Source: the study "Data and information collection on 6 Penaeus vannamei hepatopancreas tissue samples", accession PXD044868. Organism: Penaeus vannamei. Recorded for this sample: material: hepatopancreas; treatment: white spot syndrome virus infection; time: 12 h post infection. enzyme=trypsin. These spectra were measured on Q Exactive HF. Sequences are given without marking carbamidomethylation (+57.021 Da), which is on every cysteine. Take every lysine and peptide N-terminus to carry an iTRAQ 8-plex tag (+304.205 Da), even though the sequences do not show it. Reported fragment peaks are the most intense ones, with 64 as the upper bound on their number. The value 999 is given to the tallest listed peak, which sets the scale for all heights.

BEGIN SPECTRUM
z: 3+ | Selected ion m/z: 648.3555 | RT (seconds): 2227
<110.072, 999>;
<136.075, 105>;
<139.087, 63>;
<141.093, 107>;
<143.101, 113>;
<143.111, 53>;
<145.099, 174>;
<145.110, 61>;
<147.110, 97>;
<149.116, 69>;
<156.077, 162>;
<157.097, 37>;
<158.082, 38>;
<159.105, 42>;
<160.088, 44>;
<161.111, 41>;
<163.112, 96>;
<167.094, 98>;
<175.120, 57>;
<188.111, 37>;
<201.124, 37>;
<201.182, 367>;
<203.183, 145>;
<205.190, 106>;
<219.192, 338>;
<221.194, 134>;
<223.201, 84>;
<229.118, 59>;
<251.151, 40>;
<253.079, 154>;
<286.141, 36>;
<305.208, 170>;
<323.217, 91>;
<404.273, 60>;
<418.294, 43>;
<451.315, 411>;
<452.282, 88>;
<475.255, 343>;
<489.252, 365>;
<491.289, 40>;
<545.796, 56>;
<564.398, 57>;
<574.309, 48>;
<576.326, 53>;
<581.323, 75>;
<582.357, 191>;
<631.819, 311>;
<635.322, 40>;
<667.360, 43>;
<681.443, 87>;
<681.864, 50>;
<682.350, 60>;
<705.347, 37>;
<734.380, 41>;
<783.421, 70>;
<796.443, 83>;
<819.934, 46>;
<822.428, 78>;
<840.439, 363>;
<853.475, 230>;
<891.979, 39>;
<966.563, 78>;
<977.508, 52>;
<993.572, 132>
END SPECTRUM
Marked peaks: y(1) = 451.315; y(2) = 582.357; y(4) = 796.443; y(5) = 853.475; y(6) = 966.563; y(10)^2 = 681.864; b(1) = 452.282; b(2) = 581.323; b(4) = 783.421; b(5) = 840.439; b(6) = 977.508; b(6)^2 = 489.252; b(7)^2 = 545.796; b(8)^2 = 574.309; b(9)^2 = 631.819; b(5)-H2O = 822.428; int HL = 251.151; int LGD = 286.141; Imm-H = 110.072
ID: FETTGHLGDVMK
Probability correct: 0.99
Also possible: n/a
Molecular formula: C72[13C]14H139N21[15N]2O25S | Monoisotopic mass: 1942.0444 Da | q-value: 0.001 | From protein: Lon protease homolog, mitochondrial (C7M84_011151, A0A3R7QKR6) | Protein positions: 865-876 | Organism: Penaeus vannamei | Observed mass: 1942.045 Da